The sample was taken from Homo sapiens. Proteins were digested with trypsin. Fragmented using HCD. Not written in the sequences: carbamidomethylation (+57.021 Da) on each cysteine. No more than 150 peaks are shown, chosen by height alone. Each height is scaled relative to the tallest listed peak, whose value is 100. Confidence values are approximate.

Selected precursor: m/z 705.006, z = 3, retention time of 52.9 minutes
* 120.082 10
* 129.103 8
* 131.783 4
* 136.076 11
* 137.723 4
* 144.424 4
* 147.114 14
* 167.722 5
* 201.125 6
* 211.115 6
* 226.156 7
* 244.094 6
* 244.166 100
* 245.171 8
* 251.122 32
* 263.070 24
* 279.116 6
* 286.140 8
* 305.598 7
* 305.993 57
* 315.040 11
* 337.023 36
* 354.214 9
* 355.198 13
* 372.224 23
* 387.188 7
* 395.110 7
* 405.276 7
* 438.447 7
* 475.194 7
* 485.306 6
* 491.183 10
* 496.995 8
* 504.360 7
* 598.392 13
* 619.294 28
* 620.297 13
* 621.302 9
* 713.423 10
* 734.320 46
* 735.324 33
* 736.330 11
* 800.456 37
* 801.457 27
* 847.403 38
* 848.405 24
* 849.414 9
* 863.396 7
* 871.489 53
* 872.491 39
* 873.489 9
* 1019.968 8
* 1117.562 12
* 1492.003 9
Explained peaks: y1 +K 147.114; y2 +P 244.166; y3 +Q 372.224; y4 +L 485.306; y5 +I 598.392; y6 +D 713.423; y7 +S 800.456; y8 +A 871.489; y10 +DM 1117.562; y1-H2O 129.103; y2-H2O 226.156; y3-H2O 354.214; y3-NH3 355.198; b6-H2O 619.294; b7-H2O 734.320; b8-H2O 847.403; int. GID 286.140; int. ASDI 387.188; Imm-F 120.082; y2 13C 245.171; b6-H2O 13C 620.297; b6-H2O 13C2 621.302; b7-H2O 13C 735.324; b7-H2O 13C2 736.330; y7 13C 801.457; b8-H2O 13C 848.405; b8-H2O 13C2 849.414; y8 13C 872.491; y8 13C2 873.489
Shortlist: {"M[Oxidation]FTAGIDLMDMASDILQPK": "fair, 65%", "MFTAGIDLM[Oxidation]DMASDILQPK": "speculative, 30%"}
The doubt is over which residue is modified.
Taxon: Homo sapiens; Neutral mass: 2111.996 Da